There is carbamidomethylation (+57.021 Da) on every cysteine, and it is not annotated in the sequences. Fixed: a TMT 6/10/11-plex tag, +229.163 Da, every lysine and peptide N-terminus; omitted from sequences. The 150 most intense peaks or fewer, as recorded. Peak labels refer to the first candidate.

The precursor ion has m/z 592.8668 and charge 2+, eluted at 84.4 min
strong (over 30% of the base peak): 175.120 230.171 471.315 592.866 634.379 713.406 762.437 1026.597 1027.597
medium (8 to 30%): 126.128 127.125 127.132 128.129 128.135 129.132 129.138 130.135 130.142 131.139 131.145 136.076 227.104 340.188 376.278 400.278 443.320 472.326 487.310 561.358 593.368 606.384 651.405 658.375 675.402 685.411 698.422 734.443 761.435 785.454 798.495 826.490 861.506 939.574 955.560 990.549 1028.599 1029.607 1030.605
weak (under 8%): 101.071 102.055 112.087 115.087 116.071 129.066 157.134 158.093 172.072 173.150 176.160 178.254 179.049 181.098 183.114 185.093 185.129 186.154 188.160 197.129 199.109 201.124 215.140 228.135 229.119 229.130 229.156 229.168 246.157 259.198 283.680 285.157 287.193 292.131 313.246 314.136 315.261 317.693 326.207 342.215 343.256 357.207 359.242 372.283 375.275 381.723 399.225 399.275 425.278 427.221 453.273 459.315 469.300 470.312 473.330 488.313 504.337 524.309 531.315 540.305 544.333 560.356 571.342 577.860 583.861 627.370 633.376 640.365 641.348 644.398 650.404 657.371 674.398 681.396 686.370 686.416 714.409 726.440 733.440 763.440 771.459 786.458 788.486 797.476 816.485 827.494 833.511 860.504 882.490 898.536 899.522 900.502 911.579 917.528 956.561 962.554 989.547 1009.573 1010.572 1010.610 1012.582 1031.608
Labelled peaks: 175.120 -> y1 +R; 246.157 -> y2 +A; 359.242 -> y3 +L; 472.326 -> y4 +I; 698.422 -> y6 +PE; 785.454 -> y7 +S; 898.536 -> y8 +L; 287.193 -> b1 +G; 400.278 -> b2 +L; 487.310 -> b3 +S; 713.406 -> b5 +PE; 826.490 -> b6 +I; 939.574 -> b7 +L; 1010.610 -> b8 +A; 158.093 -> y1-NH3; 229.130 -> y2-NH3; 342.215 -> y3-NH3; 681.396 -> y6-NH3; 469.300 -> b3-H2O; 259.198 -> a1; 372.283 -> a2; 459.315 -> a3; 685.411 -> a5; 798.495 -> a6; 911.579 -> a7; 583.861 -> parent-H2O++; 592.866 -> parent++; 314.136 -> int(SPE); 340.188 -> int(PEI); 427.221 -> int(LSPE); 453.273 -> int(PEIL); 524.309 -> int(PEILA); 102.055 -> immonium E; 112.087 -> immonium R-NH3; 230.171 -> whole tag; 126.128 -> tag reporter; 127.125 -> tag reporter; 127.132 -> tag reporter; 128.129 -> tag reporter; 128.135 -> tag reporter; 129.132 -> tag reporter; 129.138 -> tag reporter; 130.135 -> tag reporter; 130.142 -> tag reporter; 131.139 -> tag reporter; 131.145 -> tag reporter; 473.330 -> y4 isotope; 488.313 -> b3 isotope; 593.368 -> parent++ isotope; 686.416 -> a5 isotope; 714.409 -> b5 isotope; 786.458 -> y7 isotope; 827.494 -> b6 isotope
Leading candidate: GLSPEILAR, probability 99%
Modifications: only the fixed ones | Calculated mass: 1183.7128 Da | Bond coverage: 7 of 8 | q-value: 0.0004 | Neutral mass: 1183.719 Da | Residues the ladder does not order: P4-E5

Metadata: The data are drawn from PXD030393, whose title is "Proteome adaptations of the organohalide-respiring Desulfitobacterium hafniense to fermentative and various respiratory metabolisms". Source organism: Desulfitobacterium hafniense DCB-2. Experimental condition: strain: DCB-2; material: cells; extract: OFF-Gel peptide fraction; fraction: 06. The digesting enzyme was trypsin. Acquisition: HCD on Orbitrap Fusion Lumos.